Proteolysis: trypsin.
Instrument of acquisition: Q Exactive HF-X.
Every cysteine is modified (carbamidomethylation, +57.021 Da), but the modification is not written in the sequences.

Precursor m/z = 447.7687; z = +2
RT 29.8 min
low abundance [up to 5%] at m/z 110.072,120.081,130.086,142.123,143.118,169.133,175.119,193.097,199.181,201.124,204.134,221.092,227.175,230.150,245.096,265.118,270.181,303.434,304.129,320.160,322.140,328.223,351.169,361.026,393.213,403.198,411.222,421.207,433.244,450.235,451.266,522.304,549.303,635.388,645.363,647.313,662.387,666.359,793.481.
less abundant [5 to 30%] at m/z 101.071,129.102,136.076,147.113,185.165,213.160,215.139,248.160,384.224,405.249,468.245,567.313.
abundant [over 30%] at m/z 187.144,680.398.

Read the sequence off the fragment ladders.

Taking the precursor at m/z 447.7687 with its charge of 2+, we get a neutral mass of 893.523 Da.

y series, C-terminal end first, starting from the mass of water plus a proton (19.018):
y1 147.113: +128.095 = K
y2 248.160: +101.047 = T
y3 411.222: +163.062 = Y
y4 468.245: +57.023 = G
y5 567.313: +99.068 = V
y6 680.398: +113.085 = L/I
y7 793.481: +113.083 = L/I
End of the y ladder to MH+: 101.05 = T

Starting from a proton (1.007), the b series reads from the N-terminus:
b2 215.139: +214.132 = a gap, perhaps L/I + T
b3 328.223: +113.084 = L/I

Assigned peptide TLLVGYTK, theoretical mass 893.522 Da. Note that the steps do not separate L from I.

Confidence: 0.99
Matched peaks:
mz,ion
187.144,a2
680.398,y6
215.139,b2
468.245,y4
567.313,y5
248.160,y2
129.102,y1-H2O
147.113,y1
136.076,Imm-Y
185.165,internal-LV-CO
213.160,internal-LV
270.181,internal-LVG
230.150,y2-H2O
411.222,y3
328.223,b3
130.086,y1-NH3
322.140,internal-GYT
662.387,y6-H2O
199.181,internal-LL-CO
793.481,y7
320.160,internal-VGY
450.235,y4-H2O
421.207,internal-VGYT
304.129,internal-GYT-H2O
193.097,internal-GY-CO
433.244,internal-LVGY
549.303,y5-H2O
393.213,y3-H2O
227.175,internal-LL
221.092,internal-GY
265.118,internal-YT